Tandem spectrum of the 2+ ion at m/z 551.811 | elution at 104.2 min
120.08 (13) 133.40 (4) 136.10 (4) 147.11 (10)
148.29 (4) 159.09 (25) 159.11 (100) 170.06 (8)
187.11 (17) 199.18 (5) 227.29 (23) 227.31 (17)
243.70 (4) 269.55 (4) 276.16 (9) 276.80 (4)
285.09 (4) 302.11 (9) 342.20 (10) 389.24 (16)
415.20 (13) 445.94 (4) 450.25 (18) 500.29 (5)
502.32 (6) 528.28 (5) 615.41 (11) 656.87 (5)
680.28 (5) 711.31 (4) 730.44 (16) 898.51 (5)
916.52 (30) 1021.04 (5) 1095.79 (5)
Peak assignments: 147.11 [y1] | 276.16 [y2] | 389.24 [y3] | 502.32 [y4] | 615.41 [y5] | 730.44 [y6] | 916.52 [y7] | 187.11 [b2] | 898.51 [y7-H2O] | 450.25 [y7-NH3^2+] | 159.11 [a2] | 302.11 [int(WD)] | 342.20 [int(DLI)] | 415.20 [int(WDL)] | 528.28 [int(WDLI)] | 159.09 [Imm-W]
Potential peptides:
1) SVWDLIIEK (confidence 0.99)
PTMs: none
Calculated mass: 1101.6070 Da
Matched intensity: 70%
Cleavages seen: 7 of 8
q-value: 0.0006
Measured neutral mass: 1101.607 Da

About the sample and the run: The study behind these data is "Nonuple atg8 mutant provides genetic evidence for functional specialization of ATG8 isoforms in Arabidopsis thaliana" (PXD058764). Taxonomy: Arabidopsis thaliana. Recorded for this sample: strain: Col-0; material: seedlings, 7-day-old; extract: streptavidin pull-down of biotinylated proteins, on-bead trypsin digest. Digestion was done with trypsin. Data were collected with HCD fragmentation on Orbitrap Exploris 480.